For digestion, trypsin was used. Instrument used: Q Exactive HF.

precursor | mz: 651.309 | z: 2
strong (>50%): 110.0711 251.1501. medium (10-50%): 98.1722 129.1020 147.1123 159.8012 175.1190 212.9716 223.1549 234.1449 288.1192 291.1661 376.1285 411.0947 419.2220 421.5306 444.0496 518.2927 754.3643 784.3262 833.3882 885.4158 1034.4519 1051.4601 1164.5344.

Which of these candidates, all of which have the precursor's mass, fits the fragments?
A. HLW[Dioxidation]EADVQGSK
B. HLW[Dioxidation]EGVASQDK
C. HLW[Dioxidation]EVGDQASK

A
How many b and y ions match? 10 for A, 6 for B and 7 for C.

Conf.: 90%
Annotation: 110.0711 [H immonium]; 129.1020 [y1-H2O]; 147.1123 [y1]; 223.1549 [a2]; 234.1449 [y2]; 251.1501 [b2]; 291.1661 [y3]; 419.2220 [y4]; 518.2927 [y5]; 784.3262 [b6]; 833.3882 [y8]; 1034.4519 [y9-NH3]; 1051.4601 [y9]; 1164.5344 [y10]